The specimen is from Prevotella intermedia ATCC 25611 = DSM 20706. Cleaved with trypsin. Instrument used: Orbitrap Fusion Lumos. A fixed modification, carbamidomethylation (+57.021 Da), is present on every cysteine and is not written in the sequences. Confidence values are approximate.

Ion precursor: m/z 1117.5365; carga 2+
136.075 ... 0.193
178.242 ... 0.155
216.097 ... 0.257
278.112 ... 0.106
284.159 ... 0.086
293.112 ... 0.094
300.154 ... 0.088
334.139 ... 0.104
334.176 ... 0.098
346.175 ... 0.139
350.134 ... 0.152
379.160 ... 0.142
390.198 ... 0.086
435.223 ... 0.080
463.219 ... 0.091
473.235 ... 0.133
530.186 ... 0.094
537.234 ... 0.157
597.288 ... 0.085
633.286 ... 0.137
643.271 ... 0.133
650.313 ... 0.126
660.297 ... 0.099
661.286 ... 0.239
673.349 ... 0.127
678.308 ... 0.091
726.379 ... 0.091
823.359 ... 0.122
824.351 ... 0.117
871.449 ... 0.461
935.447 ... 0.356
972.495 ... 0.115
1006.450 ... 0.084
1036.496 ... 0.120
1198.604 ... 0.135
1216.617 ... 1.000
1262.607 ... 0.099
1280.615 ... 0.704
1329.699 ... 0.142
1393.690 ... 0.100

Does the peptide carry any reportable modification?
Yes, it is modified: oxidation on M16.

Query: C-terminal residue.
Lysine (K)

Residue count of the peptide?
20 residues long.

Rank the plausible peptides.
TNYEGLYIPFTPTSIM[Oxidation]DGAK (0.99)

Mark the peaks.
y4 = 390.198, y5 +M[Oxidation] = 537.234, y6 +I = 650.313, y9 +PTS = 935.447, y10 +T = 1036.496, y12 +PF = 1280.615, y13 +I = 1393.690, b2 +TN = 216.097, b3 +Y = 379.160, b6 +EGL = 678.308, y5-64 = 473.235, y6-17 = 633.286, y7-64 = 673.349, y9-64 = 871.449, y10-64 = 972.495, y12-64 = 1216.617, y12-18 = 1262.607, y13-64 = 1329.699, b6-18 = 660.297, b6-17 = 661.286, b7-18 = 823.359, b7-17 = 824.351, internal NY = 278.112, internal YE = 293.112, internal EGL = 300.154, internal GLY = 334.176, internal PFT = 346.175, internal YEG = 350.134, internal YEGL = 463.219, Y immonium = 136.075

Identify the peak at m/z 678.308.
The ion at m/z 678.308 is b6, corresponding to the first 6 residues (TNYEGL), charge 1+.

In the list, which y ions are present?
y4, y5, y6, y9, y10, y12 and y13.

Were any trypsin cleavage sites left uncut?
Missed sites: 0.